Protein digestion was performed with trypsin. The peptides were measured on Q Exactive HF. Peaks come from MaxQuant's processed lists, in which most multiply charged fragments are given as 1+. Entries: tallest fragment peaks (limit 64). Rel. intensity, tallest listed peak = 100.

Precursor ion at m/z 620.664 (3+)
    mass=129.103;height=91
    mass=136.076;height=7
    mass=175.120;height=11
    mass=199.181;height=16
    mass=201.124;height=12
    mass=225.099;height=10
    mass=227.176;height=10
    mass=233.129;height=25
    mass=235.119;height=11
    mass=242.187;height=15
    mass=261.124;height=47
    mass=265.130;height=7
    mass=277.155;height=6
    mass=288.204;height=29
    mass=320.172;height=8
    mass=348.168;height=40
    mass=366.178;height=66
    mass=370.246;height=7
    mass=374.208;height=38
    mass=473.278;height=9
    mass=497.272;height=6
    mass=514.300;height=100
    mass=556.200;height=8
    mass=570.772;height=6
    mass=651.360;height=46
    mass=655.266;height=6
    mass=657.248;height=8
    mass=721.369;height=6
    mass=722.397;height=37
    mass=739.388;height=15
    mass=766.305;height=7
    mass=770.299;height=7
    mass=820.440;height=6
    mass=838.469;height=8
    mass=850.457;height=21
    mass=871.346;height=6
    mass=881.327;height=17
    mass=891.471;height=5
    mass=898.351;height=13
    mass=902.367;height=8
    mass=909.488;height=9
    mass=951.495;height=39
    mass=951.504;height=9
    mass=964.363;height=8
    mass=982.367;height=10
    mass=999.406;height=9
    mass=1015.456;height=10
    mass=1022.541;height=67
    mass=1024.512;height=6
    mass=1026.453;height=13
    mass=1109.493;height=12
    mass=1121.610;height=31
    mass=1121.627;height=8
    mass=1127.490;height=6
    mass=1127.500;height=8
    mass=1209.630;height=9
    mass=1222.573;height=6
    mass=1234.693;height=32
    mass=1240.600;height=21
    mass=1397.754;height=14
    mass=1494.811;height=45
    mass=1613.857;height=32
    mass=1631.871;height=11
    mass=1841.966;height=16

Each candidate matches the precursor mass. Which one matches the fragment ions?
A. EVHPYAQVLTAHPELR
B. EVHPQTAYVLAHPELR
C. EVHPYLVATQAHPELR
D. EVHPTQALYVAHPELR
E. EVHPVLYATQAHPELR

Candidate C. Tally of matched b and y ions: 11 for A, 10 for B, 16 for C, 10 for D and 14 for E.

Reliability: high, 99%
Assigned peaks: 175.12 is y_1, 288.20 is y_2, 514.30 is y_4, 651.36 is y_5, 722.40 is y_6, 850.46 is y_7, 951.50 is y_8, 1022.54 is y_9, 1121.61 is y_10, 1234.69 is y_11, 1397.75 is y_12, 1494.81 is y_13, 1631.87 is y_14, 366.18 is b_3, 909.49 is b_8, 1209.63 is b_11, 497.27 is y_4-NH3, 1613.86 is y_14-H2O, 348.17 is b_3-H2O, 721.37 is b_6-H2O, 820.44 is b_7-H2O, 891.47 is b_8-H2O, 201.12 is a_2, 233.13 is PY-CO internal, 235.12 is HP internal, 261.12 is PY internal, 277.16 is YL internal, 374.21 is PYL internal, 473.28 is PYLV internal, 136.08 is imm(Y)